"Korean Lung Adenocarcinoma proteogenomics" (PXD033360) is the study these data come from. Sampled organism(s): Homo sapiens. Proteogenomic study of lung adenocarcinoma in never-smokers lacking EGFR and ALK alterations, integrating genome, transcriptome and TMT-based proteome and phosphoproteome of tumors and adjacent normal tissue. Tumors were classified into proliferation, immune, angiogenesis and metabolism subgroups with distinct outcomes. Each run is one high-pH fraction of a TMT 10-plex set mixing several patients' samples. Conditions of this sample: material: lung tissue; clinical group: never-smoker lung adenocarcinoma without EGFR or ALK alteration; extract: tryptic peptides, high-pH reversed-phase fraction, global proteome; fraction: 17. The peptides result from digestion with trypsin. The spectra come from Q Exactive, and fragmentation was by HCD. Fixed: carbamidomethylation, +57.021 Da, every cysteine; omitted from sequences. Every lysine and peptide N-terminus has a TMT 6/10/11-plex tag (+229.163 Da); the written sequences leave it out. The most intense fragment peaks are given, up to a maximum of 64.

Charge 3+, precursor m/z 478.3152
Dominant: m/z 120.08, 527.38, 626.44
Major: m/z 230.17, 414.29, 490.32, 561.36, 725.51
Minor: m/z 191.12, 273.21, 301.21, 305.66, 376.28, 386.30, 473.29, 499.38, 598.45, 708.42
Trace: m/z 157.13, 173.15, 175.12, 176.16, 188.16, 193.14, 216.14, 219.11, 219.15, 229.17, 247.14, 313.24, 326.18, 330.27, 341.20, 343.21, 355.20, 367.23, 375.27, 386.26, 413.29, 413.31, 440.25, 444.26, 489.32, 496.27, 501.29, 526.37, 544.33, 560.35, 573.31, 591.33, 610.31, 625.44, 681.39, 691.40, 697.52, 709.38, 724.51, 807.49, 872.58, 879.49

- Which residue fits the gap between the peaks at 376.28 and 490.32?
  gap=114.04; residue=asparagine (N); residue mass=114.04

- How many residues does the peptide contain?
  Its length is 9 residues.

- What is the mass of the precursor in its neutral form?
  Evaluating 3 × (m/z − 1.00728) gives 1431.924 Da.

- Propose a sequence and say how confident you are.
  AILVVFANK
Estimated confidence: very high

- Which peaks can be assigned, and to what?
  527.38: b3 | 626.44: b4 | 120.08: F immonium | 414.29: b2 | 490.32: y2 | 561.36: y3 | 230.17: tag ion | 725.51: b5 | 301.21: b1 | 376.28: y1 | 708.42: y4 | 386.30: a2 | 473.29: y2-NH3 | 191.12: int. FA-CO | 499.38: a3 | 598.45: a4 | 273.21: a1 | 219.15: int. VF-CO | 544.33: y3-NH3 | 219.11: int. FA | 697.52: a5 | 807.49: y5 | 247.14: int. VF | 691.40: y4-NH3 | 872.58: b6

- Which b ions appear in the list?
  b1, b2, b3, b4, b5 and b6.

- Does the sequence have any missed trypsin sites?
  No, none.

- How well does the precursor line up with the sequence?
  m/z (calc) = 478.3146; error = +1.3 ppm.